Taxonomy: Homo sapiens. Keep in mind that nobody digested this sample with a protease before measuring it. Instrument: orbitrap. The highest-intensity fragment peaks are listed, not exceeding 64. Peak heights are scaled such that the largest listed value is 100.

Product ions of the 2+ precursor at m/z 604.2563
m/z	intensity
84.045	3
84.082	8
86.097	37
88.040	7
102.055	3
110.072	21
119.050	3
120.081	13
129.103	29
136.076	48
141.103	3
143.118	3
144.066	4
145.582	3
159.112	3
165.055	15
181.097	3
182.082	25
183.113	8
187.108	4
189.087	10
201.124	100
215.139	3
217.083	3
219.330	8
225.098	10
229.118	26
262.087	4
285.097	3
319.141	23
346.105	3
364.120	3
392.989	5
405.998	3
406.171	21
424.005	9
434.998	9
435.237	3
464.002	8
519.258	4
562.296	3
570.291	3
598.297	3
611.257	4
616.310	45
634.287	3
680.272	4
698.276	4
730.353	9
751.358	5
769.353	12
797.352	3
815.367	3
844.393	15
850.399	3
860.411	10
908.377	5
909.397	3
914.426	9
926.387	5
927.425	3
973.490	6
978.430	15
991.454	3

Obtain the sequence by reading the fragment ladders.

Converting the precursor at m/z 604.2563 (2+) to neutral mass gives 1206.498 Da.

In the y series, reading runs from the C-terminus and begins at water plus a proton (19.018):
y1 182.082: +163.064 = Y
y2 319.141: +137.059 = H
y3 406.171: +87.030 = S
y4 519.258: +113.087 = L/I
y5 616.310: +97.052 = P
y6 730.353: +114.043 = N
y7 844.393: +114.040 = N
Difference between MH+ and the last y ion: 363.11 = an open gap

The b series is read from the N-terminus and starts from a proton (1.007):
b2 217.083: +216.076 = a gap that fits C + L/I, or D + T, or E + S (order open)
b3 364.120: +147.037 = M(+15.99)

These singly charged ions give only part of the sequence: [216.076]M[+15.9949]NNPLSHY. Leu and Ile weigh the same, so both are written L.

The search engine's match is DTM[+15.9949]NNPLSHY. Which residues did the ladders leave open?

DT weighs 216.075, for the gap of 216.076.
Total: 1206.498 Da calculated, 1206.498 Da from the precursor.

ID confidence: 0.99
Ion assignments:
* 86.097 = Imm-L/I
* 88.040 = a1
* 110.072 = Imm-H
* 136.076 = Imm-Y
* 182.082 = y1
* 183.113 = int. LS-H2O
* 189.087 = a2
* 201.124 = int. LS
* 217.083 = b2
* 225.098 = int. SH
* 262.087 = int. M[+15.9949]N
* 319.141 = y2
* 346.105 = b3-H2O
* 364.120 = b3
* 406.171 = y3
* 435.237 = int. PLSH
* 519.258 = y4
* 598.297 = y5-H2O
* 616.310 = y5
* 730.353 = y6
* 844.393 = y7